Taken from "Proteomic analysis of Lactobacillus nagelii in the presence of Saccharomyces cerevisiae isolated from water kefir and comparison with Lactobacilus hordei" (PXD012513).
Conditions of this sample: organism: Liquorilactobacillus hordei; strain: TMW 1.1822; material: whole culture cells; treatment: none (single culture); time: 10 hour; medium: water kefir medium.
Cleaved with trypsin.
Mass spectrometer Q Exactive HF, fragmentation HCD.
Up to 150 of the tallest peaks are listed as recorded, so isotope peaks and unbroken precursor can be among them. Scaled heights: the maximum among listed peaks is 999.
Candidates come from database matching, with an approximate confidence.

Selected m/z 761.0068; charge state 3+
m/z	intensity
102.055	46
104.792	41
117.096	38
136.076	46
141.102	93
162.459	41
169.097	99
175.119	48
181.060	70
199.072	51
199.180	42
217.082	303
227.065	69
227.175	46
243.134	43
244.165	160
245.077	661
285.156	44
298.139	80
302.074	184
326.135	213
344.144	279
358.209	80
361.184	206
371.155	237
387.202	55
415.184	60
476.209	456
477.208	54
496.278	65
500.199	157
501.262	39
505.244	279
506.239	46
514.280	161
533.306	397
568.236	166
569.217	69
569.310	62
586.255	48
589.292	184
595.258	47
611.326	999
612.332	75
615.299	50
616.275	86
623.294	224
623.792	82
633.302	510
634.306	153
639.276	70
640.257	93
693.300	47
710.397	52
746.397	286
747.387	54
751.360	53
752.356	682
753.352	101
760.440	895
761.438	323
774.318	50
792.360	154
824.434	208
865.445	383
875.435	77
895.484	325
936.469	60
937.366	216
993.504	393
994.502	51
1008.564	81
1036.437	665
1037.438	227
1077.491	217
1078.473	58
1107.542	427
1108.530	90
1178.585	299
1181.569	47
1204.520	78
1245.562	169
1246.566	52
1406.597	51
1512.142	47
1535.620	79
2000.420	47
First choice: DEGTSFHYVPASDEIQM(+15.99)NPK
Reliability: 99%
Chemical formula: C98H145N25O36S
Calculated monoisotopic mass: 2280.0005 Da
Precursor mass error: -0.8 ppm
Bonds covered: 11 of 19
Protein match: Uridine phosphorylase (BSQ49_06485, A0A3S6QQB0)
Protein positions: 128-147
Taxon: Liquorilactobacillus hordei
Residues whose order the peaks leave open: D1-E2, G3-H7, P10-A11, S12-D13, P19-K20
Annotated peaks:
102.055: imm(E)
136.076: imm(Y)
217.082: a2
227.065: b2-H2O
244.165: y2
245.077: b2
358.209: y3
371.155: internal PASD
500.199: internal PASDE
505.244: y4
616.275: y5-NH3
623.294: y11²⁺
623.792: y11²⁺+i
633.302: y5
634.306: y5+i
746.397: y6
774.318: b7
875.435: y7
937.366: b8
1036.437: b9
1037.438: b9+i
1077.491: y9
1204.520: b11
1245.562: y11
1246.566: y11+i
1406.597: b13
1535.620: b14
Probable second peptide in the scan: ILEGTIANVPPQGGR, charge 2, m/z 761.42; its peaks: y1 175.119, b2 227.175, y6 611.326, y7 710.397, y8 824.434, y10 1008.564